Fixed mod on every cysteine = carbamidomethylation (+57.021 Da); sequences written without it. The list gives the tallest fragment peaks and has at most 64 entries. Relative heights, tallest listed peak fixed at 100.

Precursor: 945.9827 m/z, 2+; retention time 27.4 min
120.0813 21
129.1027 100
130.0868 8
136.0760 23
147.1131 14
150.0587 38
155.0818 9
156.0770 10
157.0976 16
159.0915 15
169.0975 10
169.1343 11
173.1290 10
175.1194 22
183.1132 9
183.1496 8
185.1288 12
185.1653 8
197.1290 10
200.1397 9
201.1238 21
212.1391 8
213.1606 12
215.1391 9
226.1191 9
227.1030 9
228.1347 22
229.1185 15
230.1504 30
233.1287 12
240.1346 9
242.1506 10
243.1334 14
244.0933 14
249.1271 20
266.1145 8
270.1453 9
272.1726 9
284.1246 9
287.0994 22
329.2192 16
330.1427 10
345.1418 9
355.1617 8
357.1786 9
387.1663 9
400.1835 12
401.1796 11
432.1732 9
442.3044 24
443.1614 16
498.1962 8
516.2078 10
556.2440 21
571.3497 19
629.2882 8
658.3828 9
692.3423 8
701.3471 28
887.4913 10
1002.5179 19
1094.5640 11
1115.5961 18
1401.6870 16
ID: TKVIESTQDLGNDLAGVM
Assignment confidence: 99%
Mods: none | Elemental formula: C79H135N21O30S | Error: +5.5 ppm | Intensity explained: 38% | Cleavages seen: 11 of 17 | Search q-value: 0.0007 | Peptide ends: one end was not made by the enzyme
Annotated peaks:
120.0813 21 <unassigned>
129.1027 100 <unassigned>
130.0868 8 <unassigned>
136.0760 23 <unassigned>
147.1131 14 <unassigned>
150.0587 38 <y1>
155.0818 9 <unassigned>
156.0770 10 <unassigned>
157.0976 16 <unassigned>
159.0915 15 <unassigned>
169.0975 10 <unassigned>
169.1343 11 <unassigned>
173.1290 10 <unassigned>
175.1194 22 <unassigned>
183.1132 9 <unassigned>
183.1496 8 <unassigned>
185.1288 12 <unassigned>
185.1653 8 <unassigned>
197.1290 10 <unassigned>
200.1397 9 <unassigned>
201.1238 21 <unassigned>
212.1391 8 <b2-18>
213.1606 12 <unassigned>
215.1391 9 <unassigned>
226.1191 9 <unassigned>
227.1030 9 <unassigned>
228.1347 22 <internal AGV>
229.1185 15 <unassigned>
230.1504 30 <b2>
233.1287 12 <unassigned>
240.1346 9 <unassigned>
242.1506 10 <internal LAG>
243.1334 14 <unassigned>
244.0933 14 <unassigned>
249.1271 20 <y2>
266.1145 8 <unassigned>
270.1453 9 <unassigned>
272.1726 9 <unassigned>
284.1246 9 <unassigned>
287.0994 22 <internal GND>
329.2192 16 <b3>
330.1427 10 <unassigned>
345.1418 9 <internal TQD>
355.1617 8 <unassigned>
357.1786 9 <internal QDL>
387.1663 9 <unassigned>
400.1835 12 <internal DLGN>
401.1796 11 <unassigned>
432.1732 9 <internal STQD>
442.3044 24 <b4>
443.1614 16 <unassigned>
498.1962 8 <unassigned>
516.2078 10 <unassigned>
556.2440 21 <unassigned>
571.3497 19 <b5>
629.2882 8 <unassigned>
658.3828 9 <b6>
692.3423 8 <b13-18^2>
701.3471 28 <b13^2>
887.4913 10 <b8>
1002.5179 19 <b9>
1094.5640 11 <unassigned>
1115.5961 18 <b10>
1401.6870 16 <b13>

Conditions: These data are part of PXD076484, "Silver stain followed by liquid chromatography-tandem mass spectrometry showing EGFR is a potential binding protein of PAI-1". Material from Homo sapiens was analysed. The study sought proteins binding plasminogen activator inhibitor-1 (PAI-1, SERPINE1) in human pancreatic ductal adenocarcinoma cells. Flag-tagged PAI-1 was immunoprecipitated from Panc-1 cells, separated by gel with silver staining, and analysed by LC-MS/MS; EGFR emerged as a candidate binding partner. Conditions of this sample: strain: Panc-1; material: pancreatic ductal adenocarcinoma cells; treatment: pull-down with bait Flag-PAI-1; extract: anti-Flag immunoprecipitate. Protein cleavage by trypsin. The peptide ions were fragmented by HCD; the mass spectrometer was Q Exactive Plus.